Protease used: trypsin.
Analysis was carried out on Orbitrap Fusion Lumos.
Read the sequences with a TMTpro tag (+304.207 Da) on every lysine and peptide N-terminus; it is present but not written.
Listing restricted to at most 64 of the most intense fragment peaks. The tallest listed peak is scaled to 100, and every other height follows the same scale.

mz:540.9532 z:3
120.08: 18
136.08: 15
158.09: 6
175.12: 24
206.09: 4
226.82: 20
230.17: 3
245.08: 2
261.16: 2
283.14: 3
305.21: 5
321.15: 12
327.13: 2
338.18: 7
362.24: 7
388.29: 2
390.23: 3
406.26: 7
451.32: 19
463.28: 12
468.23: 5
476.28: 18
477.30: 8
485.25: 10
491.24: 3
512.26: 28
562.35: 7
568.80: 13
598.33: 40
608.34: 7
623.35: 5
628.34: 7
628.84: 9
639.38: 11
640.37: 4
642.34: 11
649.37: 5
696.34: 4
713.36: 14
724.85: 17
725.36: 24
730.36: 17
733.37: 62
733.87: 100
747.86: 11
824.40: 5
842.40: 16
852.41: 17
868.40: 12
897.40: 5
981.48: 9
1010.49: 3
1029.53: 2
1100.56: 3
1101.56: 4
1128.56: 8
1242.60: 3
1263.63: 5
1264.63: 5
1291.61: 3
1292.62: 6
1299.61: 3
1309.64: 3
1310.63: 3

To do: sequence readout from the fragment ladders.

The precursor has m/z 540.9532 and charge 3+, which gives a neutral mass of 1619.838 Da.

y ladder from the C-terminus, baseline water + proton = 19.018:
y1 175.12: +156.10 = R
y2 338.18: +163.06 = Y
y3 485.25: +147.07 = F
y4 598.33: +113.08 = L/I
y5 713.36: +115.03 = D
y6 842.40: +129.04 = E
What remains between the final y ion and the whole peptide (MH+)? 778.45 = unidentified residues

Reading the b ions from the N-terminus, with a proton (1.007) as the start:
b1 362.24: +361.23 = G with the terminal +304.21
b2 476.28: +114.04 = N
b3 623.35: +147.07 = F

The complement of y 842.40 lies 156.10 from b 623.35: R

The matched peptide reads GNFREDLFYR and has a calculated mass of 1619.838 Da. The steps do not tell L from I, so the letters chosen there are not shown by the ladders.

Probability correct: 0.99
Matched peaks: 598.33 -> y4 | 512.26 -> b6²⁺ | 175.12 -> y1 | 476.28 -> b2 | 120.08 -> imm F | 842.40 -> y6 | 136.08 -> imm Y | 713.36 -> y5 | 568.80 -> b7²⁺ | 321.15 -> y2-NH3 | 642.34 -> b8²⁺ | 485.25 -> y3 | 981.48 -> y7-NH3 | 1128.56 -> y8-NH3 | 338.18 -> y2 | 362.24 -> b1 | 158.09 -> y1-NH3 | 623.35 -> b3 | 468.23 -> y3-NH3 | 305.21 -> whole tag | 824.40 -> y6-H2O | 696.34 -> y5-NH3 | 390.23 -> b4²⁺ | 491.24 -> y7-NH3²⁺ | 1242.60 -> y9-NH3